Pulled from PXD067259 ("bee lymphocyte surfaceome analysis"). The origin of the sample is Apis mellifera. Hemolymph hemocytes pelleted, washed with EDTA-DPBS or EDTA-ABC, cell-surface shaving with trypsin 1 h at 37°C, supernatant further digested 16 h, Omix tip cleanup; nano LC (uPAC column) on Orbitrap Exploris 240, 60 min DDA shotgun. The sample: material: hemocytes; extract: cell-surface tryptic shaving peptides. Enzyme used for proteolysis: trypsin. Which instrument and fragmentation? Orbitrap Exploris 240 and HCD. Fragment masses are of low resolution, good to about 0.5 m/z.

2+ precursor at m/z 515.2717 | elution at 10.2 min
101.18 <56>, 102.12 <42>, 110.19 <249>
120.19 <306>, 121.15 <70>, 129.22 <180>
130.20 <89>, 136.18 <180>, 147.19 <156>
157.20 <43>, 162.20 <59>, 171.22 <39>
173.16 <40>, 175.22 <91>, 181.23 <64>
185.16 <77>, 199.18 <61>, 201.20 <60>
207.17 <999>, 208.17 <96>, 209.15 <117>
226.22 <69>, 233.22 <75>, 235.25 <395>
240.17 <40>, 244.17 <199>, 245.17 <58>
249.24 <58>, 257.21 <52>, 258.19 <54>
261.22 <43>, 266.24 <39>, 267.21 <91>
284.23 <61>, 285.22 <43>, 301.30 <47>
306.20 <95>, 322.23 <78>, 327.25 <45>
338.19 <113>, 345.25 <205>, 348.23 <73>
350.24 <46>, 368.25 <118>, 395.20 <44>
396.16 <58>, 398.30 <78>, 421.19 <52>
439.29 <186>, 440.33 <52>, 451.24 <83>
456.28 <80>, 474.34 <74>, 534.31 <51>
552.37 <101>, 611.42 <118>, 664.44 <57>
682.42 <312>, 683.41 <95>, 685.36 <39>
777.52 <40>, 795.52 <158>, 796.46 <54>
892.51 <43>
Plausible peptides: {"SFIAHETPK": 0.99}
Modifications: none | Formula: C47H72N12O14 | Monoisotopic mass: 1028.5291 Da | Protein match: Basement membrane-specific heparan sulfate proteoglycan core protein isoform X32 (LOC409722, A0A7M7MMJ1) | Species: Apis mellifera | Order not shown by the fragments: S1-F2
Fragment ions: a2 207.17 | b2 235.25 | y6 682.42 | immonium F 120.19 | immonium H 110.19 | y3 345.25 | y2 244.17 | y1-18 129.22 | y7 795.52 | y1 147.19 | y5 611.42 | y5^2 306.20 | y6+i 683.41 | y4-18 456.28 | y7^2 398.30 | y4 474.34 | b3 348.23 | y2-18 226.22 | y6-18 664.44 | y7+i 796.46 | y3-18 327.25 | y7-18 777.52 | b6 685.36